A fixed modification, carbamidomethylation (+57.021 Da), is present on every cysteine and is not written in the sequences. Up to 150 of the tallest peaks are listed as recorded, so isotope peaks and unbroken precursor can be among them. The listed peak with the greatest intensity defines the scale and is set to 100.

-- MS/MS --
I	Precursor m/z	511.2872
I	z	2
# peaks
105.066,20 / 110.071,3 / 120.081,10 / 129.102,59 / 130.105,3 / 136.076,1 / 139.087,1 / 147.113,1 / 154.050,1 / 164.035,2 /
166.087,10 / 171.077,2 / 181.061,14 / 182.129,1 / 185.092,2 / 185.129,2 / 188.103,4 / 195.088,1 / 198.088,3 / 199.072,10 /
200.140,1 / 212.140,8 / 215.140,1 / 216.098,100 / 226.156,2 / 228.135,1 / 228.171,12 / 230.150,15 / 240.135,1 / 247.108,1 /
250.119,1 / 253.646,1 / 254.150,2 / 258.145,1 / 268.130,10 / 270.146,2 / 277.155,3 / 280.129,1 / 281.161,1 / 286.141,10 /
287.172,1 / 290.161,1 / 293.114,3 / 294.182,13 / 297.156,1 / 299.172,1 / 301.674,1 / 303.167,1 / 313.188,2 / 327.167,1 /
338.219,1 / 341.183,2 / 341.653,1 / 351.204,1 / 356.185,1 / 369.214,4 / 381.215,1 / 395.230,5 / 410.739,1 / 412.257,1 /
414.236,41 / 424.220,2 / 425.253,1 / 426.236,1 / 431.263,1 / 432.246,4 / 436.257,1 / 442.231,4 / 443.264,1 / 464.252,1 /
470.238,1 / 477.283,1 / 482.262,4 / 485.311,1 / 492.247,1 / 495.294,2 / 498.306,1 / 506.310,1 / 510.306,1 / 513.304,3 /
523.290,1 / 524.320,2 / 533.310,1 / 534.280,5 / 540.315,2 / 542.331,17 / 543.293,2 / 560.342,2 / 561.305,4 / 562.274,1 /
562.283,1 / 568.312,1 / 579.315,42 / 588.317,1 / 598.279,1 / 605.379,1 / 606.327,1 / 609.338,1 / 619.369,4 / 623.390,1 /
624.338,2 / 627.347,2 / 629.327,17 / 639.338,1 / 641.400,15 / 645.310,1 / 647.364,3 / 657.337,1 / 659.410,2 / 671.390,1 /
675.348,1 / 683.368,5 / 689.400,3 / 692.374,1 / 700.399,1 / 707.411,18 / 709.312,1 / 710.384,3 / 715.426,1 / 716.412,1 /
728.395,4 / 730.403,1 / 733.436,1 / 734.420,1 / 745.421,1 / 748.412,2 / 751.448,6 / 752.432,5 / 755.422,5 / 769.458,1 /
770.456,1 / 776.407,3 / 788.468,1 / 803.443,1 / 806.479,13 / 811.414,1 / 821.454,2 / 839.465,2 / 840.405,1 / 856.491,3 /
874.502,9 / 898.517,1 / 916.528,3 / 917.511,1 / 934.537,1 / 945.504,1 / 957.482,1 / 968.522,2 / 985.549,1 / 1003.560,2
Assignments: y1+ +F at 166.087 | y2+ +K at 294.182 | y3+ +T at 395.230 | y4+ +S at 482.262 | y5+ +P at 579.315 | y5++ at 290.161 | y6+ +K at 707.411 | y7+ +V at 806.479 | y8+ +Q at 934.537 | b2+ +SQ at 216.098 | b4+ +VK at 443.264 | b5+ +P at 540.315 | b6+ +S at 627.347 | b7+ +T at 728.395 | b8+ +K at 856.491 | y2-NH3+ at 277.155 | y4-H2O+ at 464.252 | y5-H2O+ at 561.305 | y5-NH3+ at 562.283 | y6-H2O+ at 689.400 | y7-H2O+ at 788.468 | y8-H2O+ at 916.528 | y8-NH3+ at 917.511 | b2-H2O+ at 198.088 | b2-NH3+ at 199.072 | b3-H2O+ at 297.156 | b4-H2O+ at 425.253 | b4-NH3+ at 426.236 | b5-NH3+ at 523.290 | b6-H2O+ at 609.338 | b7-H2O+ at 710.384 | b7-NH3++ at 356.185 | b8-NH3+ at 839.465 | a2+ at 188.103 | a3+ at 287.172 | a7+ at 700.399 | int. PS at 185.092 | int. QV-CO at 200.140 | int. TK-H2O at 212.140 | int. KP at 226.156 | int. QV at 228.135 | int. VK at 228.171 | int. TK at 230.150 | int. PST-H2O at 268.130 | int. PST at 286.141 | int. KPS at 313.188 | int. VKPS at 412.257 | int. KPST at 414.236 | imm(F) at 120.081
Sequence: SQVKPSTKF [99%]
Molecular formula: C46H76N12O14 | Theoretical neutral mass: 1020.5604 Da | Error: -0.5 ppm | Intensity explained: 56% | Taxon: Caenorhabditis elegans | Precursor neutral mass: 1020.560 Da

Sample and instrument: The sample material stems from Caenorhabditis elegans. Recorded for this sample: strain: syp-4::ha(ie29); gfp::cosa-1(meIs8); genotype: HA-tagged SYP-4, GFP-tagged COSA-1; material: meiotic nuclei from germline; time: young adult (48 hours after L1); medium: peptone-enriched nematode growth medium with E. coli OP50; treatment: bait: anti-HA antibody (SYP-4::HA); extract: anti-HA immunoprecipitation, in-gel digestion. Protease used: chymotrypsin.